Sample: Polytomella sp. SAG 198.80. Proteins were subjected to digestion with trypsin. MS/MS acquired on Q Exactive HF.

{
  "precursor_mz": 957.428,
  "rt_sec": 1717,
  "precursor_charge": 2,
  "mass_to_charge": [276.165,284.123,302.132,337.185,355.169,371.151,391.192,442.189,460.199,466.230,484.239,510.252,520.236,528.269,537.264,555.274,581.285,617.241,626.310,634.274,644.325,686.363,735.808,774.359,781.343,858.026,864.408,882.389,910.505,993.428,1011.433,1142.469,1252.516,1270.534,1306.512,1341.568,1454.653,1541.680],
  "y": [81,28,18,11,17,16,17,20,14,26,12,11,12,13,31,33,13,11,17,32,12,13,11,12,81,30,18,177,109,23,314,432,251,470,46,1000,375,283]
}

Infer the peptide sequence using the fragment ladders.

The precursor m/z of 957.428 at charge 2+ translates to a neutral mass of 1912.841 Da.

y series | from C-terminus | start H2O + H+ (19.018):
y2 276.165: +257.147 = maybe E + K, or R + T; order not shown
y3 391.192: +115.027 = D
y4 520.236: +129.044 = E
y5 634.274: +114.038 = N
y6 781.343: +147.069 = F
y7 882.389: +101.046 = T
y8 1011.433: +129.044 = E
y9 1142.469: +131.036 = M
y10 1270.534: +128.065 = Q
y11 1341.568: +71.034 = A
y12 1454.653: +113.085 = L/I
y13 1541.680: +87.027 = S
Spacing between the final y ion and MH+: 372.17 = a mass that would fit W + W

From the N-terminus, the b series, with one proton (1.007) as its origin:
b ion 302.132: +301.125 = maybe D + W; order not shown
b ion 460.199: +158.067 = maybe A + S, or G + T; order not shown
b ion 644.325: +184.126 = maybe A + L/I; order not shown

Joining the ladders at b 302.132 and y 1541.680: 71.04 = A

What the steps support is <301.125>ASLAQMETFNED<257.147>; they leave the rest open. L is written for L/I.

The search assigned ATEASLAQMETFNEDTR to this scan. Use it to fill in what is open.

301.125 = ATE (calculated 301.127)
257.147 = TR (calculated 257.149)
The peptide's calculated mass is 1912.847 Da.

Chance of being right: 99%
Fragment matches: 276.165 y2; 391.192 y3; 520.236 y4; 634.274 y5; 781.343 y6; 882.389 y7; 1011.433 y8; 1142.469 y9; 1270.534 y10; 1341.568 y11; 1454.653 y12; 1541.680 y13; 302.132 b3; 460.199 b5; 644.325 b7; 617.241 y5-NH3; 993.428 y8-H2O; 1252.516 y10-H2O; 284.123 b3-H2O; 442.189 b5-H2O; 555.274 b6-H2O; 626.310 b7-H2O